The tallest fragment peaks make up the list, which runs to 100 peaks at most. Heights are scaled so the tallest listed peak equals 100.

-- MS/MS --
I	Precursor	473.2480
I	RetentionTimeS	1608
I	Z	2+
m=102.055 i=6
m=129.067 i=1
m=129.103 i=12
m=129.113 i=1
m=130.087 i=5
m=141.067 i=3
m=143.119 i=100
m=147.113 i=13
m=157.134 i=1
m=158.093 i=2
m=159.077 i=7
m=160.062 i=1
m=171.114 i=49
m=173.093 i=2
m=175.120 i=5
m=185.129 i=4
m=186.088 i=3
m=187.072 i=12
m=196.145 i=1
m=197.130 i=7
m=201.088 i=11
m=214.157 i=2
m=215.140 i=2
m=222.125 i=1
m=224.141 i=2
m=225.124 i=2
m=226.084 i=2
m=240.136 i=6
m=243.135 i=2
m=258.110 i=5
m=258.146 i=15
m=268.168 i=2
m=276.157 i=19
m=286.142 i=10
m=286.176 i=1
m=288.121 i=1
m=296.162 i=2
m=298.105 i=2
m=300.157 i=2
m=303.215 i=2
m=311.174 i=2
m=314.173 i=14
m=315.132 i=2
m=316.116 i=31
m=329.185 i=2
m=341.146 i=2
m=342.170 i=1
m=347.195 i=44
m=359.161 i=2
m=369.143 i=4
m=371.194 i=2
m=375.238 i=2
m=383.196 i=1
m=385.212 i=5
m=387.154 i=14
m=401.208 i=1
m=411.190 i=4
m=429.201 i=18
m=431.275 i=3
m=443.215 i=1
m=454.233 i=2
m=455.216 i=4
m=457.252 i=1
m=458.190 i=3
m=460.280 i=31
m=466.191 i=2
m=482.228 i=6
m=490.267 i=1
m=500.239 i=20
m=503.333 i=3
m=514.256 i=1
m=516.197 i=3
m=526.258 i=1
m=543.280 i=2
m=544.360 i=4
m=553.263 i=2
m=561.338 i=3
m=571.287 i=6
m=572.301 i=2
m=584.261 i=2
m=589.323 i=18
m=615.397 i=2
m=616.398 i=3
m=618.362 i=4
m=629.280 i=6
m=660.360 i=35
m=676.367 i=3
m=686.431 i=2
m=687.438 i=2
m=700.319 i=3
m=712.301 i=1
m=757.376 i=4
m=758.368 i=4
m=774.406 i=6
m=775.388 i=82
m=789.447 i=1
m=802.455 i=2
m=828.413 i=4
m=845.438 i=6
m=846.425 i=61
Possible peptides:
1. VAN[Deamidated]AELAEK (confidence 99%)
Calculated monoisotopic mass: 944.4815 Da; Mass error: -0.0 ppm; Explained intensity: 78%; Species: Mytilus edulis; Neutral mass: 944.481 Da
Fragment ions:
m/z 102.055: imm. E
m/z 129.103: y1-H2O+
m/z 130.087: y1-NH3+
m/z 143.119: a2+
m/z 147.113: y1+
m/z 157.134: internal LA-CO
m/z 159.077: internal AN[Deamidated]-CO
m/z 171.114: b2+
m/z 173.093: internal AE-CO
m/z 185.129: internal LA
m/z 187.072: internal AN[Deamidated]
m/z 201.088: internal AE
m/z 215.140: internal EL-CO
m/z 225.124: internal EL-H2O
m/z 243.135: internal EL
m/z 258.110: internal AN[Deamidated]A
m/z 258.146: a3+
m/z 276.157: y2+
m/z 286.142: b3+
m/z 296.162: internal AEL-H2O
m/z 298.105: internal N[Deamidated]AE-H2O
m/z 314.173: internal AEL
m/z 316.116: internal N[Deamidated]AE
m/z 329.185: y3-H2O+
m/z 347.195: y3+
m/z 385.212: internal AELA
m/z 387.154: internal AN[Deamidated]AE
m/z 429.201: internal N[Deamidated]AEL
m/z 443.215: internal ELAE
m/z 460.280: y4+
m/z 572.301: y5-NH3+
m/z 589.323: y5+
m/z 660.360: y6+
m/z 757.376: y7-H2O+
m/z 758.368: y7-NH3+
m/z 775.388: y7+
m/z 828.413: y8-H2O+
m/z 846.425: y8+

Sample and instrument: Sample from Mytilus edulis. Cleaved with trypsin. Instrument for these spectra: Orbitrap Fusion.